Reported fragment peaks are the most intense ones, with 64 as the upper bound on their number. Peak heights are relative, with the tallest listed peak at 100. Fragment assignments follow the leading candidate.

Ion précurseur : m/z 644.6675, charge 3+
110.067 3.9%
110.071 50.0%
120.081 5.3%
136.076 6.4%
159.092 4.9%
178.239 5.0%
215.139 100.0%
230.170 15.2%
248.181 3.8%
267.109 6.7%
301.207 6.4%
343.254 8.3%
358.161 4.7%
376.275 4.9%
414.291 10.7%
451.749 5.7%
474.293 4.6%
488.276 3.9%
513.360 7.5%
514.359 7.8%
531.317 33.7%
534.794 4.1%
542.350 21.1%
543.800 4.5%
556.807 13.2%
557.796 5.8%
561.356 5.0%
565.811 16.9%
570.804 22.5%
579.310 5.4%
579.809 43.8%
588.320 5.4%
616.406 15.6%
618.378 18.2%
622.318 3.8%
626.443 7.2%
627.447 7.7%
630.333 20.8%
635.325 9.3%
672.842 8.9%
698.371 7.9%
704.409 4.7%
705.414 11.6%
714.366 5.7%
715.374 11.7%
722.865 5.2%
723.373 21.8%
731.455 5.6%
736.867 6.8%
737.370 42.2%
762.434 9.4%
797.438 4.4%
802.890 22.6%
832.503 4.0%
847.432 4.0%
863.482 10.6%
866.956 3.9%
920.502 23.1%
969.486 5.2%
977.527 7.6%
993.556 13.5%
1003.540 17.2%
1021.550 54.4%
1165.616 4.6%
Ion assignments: 215.139 is y2 +PV, 301.207 is b1 +(+229.16)-A, 414.291 is b2 +I, 542.350 is b3 +Q, 705.414 is b4 +Y, 762.434 is b5 +G, 863.482 is b6 +T, 920.502 is b7 +G, 1021.550 is b8 +T, 579.809 is b9++ +H, 737.370 is b11++ +EW, 802.890 is b12++ +M, 1003.540 is b8-H2O, 570.804 is b9-H2O++, 635.325 is b10-H2O++, 514.359 is a3, 993.556 is a8, 267.109 is internal HE, 110.071 is imm H, 136.076 is imm Y, 159.092 is imm W, 230.170 is intact tag
Best match: (+229.16)-AIQYGTGTHEWMLPV (confident, 99%)
Modifications: a TMT 6/10/11-plex tag on the N-terminus | Monoisotopic mass: 1930.9814 Da | Matched intensity: 60% | Bond coverage: 12 of 14 | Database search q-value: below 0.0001 | Taxon: Felis catus | Measured neutral mass: 1930.981 Da | Stretches of unproven order: E10-W11, P14-V15

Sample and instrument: Taxonomy: Felis catus. Recorded for this sample: material: kidney medulla. The protein sample was treated with trypsin for digestion. Acquired on Orbitrap Fusion Lumos.